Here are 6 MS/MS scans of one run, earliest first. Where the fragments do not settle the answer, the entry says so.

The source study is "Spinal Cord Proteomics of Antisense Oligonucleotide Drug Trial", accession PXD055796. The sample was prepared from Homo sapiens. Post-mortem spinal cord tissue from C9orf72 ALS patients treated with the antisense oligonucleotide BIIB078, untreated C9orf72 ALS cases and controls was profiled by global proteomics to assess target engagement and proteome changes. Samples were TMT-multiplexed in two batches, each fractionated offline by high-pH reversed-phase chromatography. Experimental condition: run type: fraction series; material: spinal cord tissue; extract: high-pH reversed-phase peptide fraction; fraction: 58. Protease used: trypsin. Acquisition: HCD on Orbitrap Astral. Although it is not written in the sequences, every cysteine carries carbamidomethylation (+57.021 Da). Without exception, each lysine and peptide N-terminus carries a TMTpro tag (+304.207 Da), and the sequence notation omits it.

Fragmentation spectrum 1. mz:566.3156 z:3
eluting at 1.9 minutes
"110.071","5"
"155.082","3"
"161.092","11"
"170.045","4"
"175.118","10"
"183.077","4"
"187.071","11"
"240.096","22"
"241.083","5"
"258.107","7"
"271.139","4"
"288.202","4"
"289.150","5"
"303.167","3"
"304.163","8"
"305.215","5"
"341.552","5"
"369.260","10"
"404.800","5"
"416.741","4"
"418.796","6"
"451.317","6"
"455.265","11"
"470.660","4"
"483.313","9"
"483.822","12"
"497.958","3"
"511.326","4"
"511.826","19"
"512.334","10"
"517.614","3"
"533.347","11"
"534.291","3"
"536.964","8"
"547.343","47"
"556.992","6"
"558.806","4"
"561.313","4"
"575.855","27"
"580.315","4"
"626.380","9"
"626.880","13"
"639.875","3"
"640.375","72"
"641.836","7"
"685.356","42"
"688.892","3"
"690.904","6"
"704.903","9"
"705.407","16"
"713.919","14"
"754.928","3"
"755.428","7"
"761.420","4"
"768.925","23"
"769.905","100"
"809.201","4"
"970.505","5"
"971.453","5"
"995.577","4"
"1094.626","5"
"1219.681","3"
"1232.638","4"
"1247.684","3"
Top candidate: KVEGAGEEQAA, probability 99%
Theoretical neutral mass: 1695.9289 Da
Intensity explained: 39%
Taxon: Homo sapiens
Peak labels: y2 (161.09) | y3 (289.15) | b1(2+) (369.26) | b2(2+) (418.80) | b3(2+) (483.31) | b4(2+) (511.83) | b5(2+) (547.34) | b6(2+) (575.86) | b7(2+) (640.38) | b8(2+) (704.90) | b9(2+) (768.93) | y3-H2O (271.14) | internal EGA-H2O (240.10) | internal EGA (258.11) | cleaved tag (305.22)

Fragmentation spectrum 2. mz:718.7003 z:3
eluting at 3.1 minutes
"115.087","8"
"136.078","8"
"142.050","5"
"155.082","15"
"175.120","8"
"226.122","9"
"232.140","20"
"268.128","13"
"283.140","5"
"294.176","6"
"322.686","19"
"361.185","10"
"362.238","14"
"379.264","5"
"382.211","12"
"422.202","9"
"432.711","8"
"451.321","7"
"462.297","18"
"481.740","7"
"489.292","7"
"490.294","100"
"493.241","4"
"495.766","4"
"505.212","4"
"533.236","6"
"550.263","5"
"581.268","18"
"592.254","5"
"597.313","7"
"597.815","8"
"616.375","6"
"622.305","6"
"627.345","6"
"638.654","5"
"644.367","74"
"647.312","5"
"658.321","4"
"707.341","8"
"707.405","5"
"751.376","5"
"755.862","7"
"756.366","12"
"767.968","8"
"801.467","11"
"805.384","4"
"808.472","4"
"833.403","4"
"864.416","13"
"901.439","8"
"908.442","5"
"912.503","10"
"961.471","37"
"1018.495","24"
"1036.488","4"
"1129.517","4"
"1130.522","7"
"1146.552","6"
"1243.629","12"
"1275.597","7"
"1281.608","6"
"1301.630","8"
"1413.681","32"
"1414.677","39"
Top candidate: GQPGPP[Oxidation]GPQGPP[Oxidation]GIGYEGR, probability 70%
Peak labels: y1 (175.12) | y2 (232.14) | y3 (361.19) | y5 (581.27) | y7 (751.38) | y8 (864.42) | y8(2+) (432.71) | y9 (961.47) | y10 (1018.50) | y11 (1146.55) | y12 (1243.63) | y12(2+) (622.31) | y14 (1413.68) | y14(2+) (707.34) | y15(2+) (755.86) | b1 (362.24) | b2 (490.29) | b4 (644.37) | y11-NH3 (1129.52) | b4-NH3 (627.35) | a2 (462.30) | a4 (616.38) | internal PG (155.08) | internal GPP[Oxidation] (268.13) | internal QPG (283.14) | internal PGPP[Oxidation]G (422.20) | internal PP[Oxidation]GPQ (493.24) | internal PP[Oxidation]GPQG (550.26) | immonium Y (136.08) | y15(2+) M+1 (756.37) | y14 M+1 (1414.68)

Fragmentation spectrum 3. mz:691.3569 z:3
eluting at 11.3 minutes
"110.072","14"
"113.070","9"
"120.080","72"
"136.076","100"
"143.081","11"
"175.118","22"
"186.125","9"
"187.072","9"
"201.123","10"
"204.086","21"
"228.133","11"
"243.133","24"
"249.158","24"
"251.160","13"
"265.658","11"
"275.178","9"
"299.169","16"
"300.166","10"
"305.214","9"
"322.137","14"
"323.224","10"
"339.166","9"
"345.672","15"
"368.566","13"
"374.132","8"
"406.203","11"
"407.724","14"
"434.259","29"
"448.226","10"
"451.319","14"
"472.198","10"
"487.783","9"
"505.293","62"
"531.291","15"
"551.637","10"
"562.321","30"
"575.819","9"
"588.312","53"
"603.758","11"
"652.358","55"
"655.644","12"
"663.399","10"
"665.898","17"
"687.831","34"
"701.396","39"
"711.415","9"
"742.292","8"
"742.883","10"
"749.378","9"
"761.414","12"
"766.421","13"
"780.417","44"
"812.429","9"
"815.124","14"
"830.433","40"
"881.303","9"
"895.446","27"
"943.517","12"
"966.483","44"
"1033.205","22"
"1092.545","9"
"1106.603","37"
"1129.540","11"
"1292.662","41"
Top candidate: EAFQN[Deamidated]AYLELGGLGER, probability 99%
Theoretical neutral mass: 2071.0547 Da
Intensity explained: 58%
Peak labels: y1 (175.12) | y5 (531.29) | y6 (588.31) | y7 (701.40) | y8 (830.43) | y9 (943.52) | y10 (1106.60) | y12 (1292.66) | b1 (434.26) | b2 (505.29) | b3 (652.36) | b4 (780.42) | b5 (895.45) | b6 (966.48) | b7 (1129.54) | y8-H2O (812.43) | internal N[Deamidated]A (187.07) | internal LGG (228.13) | internal LE (243.13) | immonium F (120.08) | immonium Y (136.08) | cleaved tag (305.21)

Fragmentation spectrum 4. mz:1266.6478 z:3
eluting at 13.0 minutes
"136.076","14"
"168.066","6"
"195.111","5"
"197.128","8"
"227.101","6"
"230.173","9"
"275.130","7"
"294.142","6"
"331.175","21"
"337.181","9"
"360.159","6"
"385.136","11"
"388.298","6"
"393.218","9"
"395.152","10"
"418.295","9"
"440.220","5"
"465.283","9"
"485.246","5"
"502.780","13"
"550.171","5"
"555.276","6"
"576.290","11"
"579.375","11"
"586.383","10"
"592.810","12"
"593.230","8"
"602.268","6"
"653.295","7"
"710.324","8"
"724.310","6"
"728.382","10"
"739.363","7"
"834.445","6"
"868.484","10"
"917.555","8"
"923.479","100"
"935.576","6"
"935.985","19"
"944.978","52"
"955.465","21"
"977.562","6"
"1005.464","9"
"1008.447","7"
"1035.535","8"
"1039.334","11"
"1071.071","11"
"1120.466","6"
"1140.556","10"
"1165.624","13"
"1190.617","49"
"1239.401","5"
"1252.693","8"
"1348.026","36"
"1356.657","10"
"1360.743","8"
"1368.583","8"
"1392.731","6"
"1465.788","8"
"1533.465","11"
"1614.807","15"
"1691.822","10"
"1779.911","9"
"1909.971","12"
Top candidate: LLSQEEGEYFNVPVPPEGSEAN[Deamidated]EELRQK, probability 55%
Peak labels: y2 (579.38) | y14(2+) (944.98) | b1 (418.30) | b8 (1190.62) | b11 (1614.81) | b14 (1909.97) | immonium Y (136.08)

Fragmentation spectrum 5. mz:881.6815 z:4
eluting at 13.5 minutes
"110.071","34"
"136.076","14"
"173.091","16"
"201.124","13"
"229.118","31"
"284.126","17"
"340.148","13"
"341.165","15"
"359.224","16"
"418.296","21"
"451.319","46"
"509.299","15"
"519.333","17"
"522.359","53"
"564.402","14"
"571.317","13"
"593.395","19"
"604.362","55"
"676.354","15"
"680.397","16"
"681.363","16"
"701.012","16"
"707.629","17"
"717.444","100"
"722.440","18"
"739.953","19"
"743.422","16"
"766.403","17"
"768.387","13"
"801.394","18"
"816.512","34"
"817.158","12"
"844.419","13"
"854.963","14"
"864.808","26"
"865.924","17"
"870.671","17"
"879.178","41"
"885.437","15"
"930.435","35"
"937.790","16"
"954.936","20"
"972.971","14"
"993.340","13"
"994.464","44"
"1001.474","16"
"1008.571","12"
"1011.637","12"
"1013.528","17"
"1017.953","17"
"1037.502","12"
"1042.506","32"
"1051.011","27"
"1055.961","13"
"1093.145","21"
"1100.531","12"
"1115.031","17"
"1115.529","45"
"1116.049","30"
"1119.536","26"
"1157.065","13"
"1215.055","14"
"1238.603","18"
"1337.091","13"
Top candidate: IGEIVAEMDVPLHCRTEFSTQEEEQLR as its M+3 isotope, probability 25% or IGEIVAEMDVPLHCRTEFSTQEEEQ[Deamidated]LR as its M+2 isotope, probability 10% or IGEIVAEMDVPLHCRTEFSTQ[Deamidated]EEEQLR as its M+2 isotope, probability 10%
Deamidation and a 13C precursor both add about 1 Da.
Peak labels under the best match: y9 (1119.54) | b1 (418.30) | b3 (604.36) | b4 (717.44) | b5 (816.51) | b13(2+) (854.96) | b18(3+) (801.39) | immonium H (110.07)

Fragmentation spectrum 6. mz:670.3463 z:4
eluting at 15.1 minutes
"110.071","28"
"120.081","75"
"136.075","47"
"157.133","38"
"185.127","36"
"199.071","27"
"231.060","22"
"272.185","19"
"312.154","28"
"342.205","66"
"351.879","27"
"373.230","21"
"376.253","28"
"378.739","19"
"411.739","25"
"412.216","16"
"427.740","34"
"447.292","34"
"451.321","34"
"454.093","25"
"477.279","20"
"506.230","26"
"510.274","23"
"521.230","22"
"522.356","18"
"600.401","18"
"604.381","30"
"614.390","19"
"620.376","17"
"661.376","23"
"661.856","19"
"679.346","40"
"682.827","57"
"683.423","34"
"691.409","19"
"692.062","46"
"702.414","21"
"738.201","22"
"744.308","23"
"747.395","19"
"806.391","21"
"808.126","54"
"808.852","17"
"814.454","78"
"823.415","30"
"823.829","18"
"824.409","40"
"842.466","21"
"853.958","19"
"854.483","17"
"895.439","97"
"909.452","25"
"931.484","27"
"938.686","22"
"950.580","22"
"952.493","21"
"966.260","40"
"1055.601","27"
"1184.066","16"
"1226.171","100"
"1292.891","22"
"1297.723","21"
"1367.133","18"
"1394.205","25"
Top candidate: unknown